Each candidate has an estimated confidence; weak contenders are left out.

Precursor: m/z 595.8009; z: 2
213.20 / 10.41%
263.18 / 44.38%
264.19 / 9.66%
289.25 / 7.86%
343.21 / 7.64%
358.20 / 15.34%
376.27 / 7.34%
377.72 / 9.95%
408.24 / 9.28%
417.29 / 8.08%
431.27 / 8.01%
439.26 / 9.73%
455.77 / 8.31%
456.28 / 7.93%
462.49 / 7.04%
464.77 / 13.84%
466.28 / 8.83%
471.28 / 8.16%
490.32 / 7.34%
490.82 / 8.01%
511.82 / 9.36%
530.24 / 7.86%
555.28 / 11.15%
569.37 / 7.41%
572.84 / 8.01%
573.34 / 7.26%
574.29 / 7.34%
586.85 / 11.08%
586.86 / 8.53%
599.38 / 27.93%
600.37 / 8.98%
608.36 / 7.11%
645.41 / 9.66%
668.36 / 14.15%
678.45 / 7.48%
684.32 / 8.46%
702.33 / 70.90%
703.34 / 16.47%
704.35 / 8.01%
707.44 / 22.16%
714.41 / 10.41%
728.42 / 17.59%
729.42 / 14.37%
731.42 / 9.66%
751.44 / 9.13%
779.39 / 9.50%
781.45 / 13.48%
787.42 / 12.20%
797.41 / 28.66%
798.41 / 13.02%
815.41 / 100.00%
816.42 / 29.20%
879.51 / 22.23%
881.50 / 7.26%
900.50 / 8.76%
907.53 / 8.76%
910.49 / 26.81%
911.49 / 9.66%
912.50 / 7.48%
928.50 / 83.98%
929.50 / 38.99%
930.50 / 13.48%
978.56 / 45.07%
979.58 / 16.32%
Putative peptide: EAEKDEILLM
Match confidence: firm
Chemical formula: C51H87N11O19S
Monoisotopic mass: 1189.5900 Da
Bond coverage: 5 of 9
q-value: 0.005
Protein match: Ribonucleoside-diphosphate reductase small chain 2 (RNR4, P49723)
Taxon: Saccharomyces cerevisiae
Precursor neutral mass: 1189.587 Da
Specificity: one end was not made by the enzyme
Order not fixed by the main ion series: E1-E3, K4-D5, L9-M10
What each peak is: y_2 +LM (263.18), y_3 +L (376.27), y_7^2 (431.27), b_5 (573.34), b_6 +E (702.33), b_7 +I (815.41), b_8 +L (928.50), y_3-H2O (358.20), y_4-H2O (471.28), b_5-H2O (555.28), b_6-H2O (684.32), b_7-H2O (797.41), b_8-H2O (910.49), parent-H2O^2 (586.85), b_6 13C (703.34), b_7 13C (816.42), b_8 13C (929.50)

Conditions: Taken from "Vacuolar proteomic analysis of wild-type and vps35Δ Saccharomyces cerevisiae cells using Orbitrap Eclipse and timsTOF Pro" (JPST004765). Organism of origin: Saccharomyces cerevisiae. Sample details: strain: BY4741; material: isolated vacuoles; genotype: vps35 deletion; time: stationary phase. The digestion used trypsin. Fragment tolerance: 0.5 m/z.